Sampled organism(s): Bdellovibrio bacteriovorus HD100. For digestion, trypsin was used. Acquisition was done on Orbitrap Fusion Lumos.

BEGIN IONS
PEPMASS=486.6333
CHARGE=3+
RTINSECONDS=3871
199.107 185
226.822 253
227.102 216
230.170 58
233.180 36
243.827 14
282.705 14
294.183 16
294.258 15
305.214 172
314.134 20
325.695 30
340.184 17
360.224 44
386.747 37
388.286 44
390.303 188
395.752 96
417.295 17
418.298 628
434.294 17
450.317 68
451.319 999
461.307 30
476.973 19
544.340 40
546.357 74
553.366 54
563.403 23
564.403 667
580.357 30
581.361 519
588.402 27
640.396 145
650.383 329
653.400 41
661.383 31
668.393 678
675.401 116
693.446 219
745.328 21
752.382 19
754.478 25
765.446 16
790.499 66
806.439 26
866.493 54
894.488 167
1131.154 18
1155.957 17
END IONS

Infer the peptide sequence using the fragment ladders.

Precursor neutral mass is 1456.878 Da (m/z 486.6333, charge state 3+).

y ladder (C-terminus first), start = water + proton (19.018):
y1 451.319: +432.301 = K(+304.21)
y2 564.403: +113.084 = L/I
y3 693.446: +129.043 = E
y4 790.499: +97.053 = P
From the final y ion to the full peptide (MH+): 667.39 = an open gap

With a proton (1.007) as the starting point, the b ladder from the N-terminus reads:
b1 418.298: +417.291 = L/I with the terminal +304.21
b2 581.361: +163.063 = Y
b3 668.393: +87.032 = S
b4 765.446: +97.053 = P
b5 894.488: +129.042 = E
Taking water and the last b ion from MH+ leaves 545.39 = possibly K(+304.21) + L/I

Spectrum assigned to (+304.21)-IYSPELK(+304.21) (calc. 1456.879 Da). The ladders do not distinguish L from I.

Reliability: confident, 99%
Annotated peaks: int PE-CO (199.107) | int PE (227.102) | y2++ (282.705) | intact tag (305.214) | int SPE (314.134) | int PEL (340.184) | y4-H2O++ (386.747) | a1+ (390.303) | y4++ (395.752) | b1+ (418.298) | y1-NH3+ (434.294) | y1+ (451.319) | a2+ (553.366) | y2+ (564.403) | b2+ (581.361) | a3+ (640.396) | b3-H2O+ (650.383) | b3+ (668.393) | y3+ (693.446) | b4+ (765.446) | y4+ (790.499) | a5+ (866.493) | b5+ (894.488)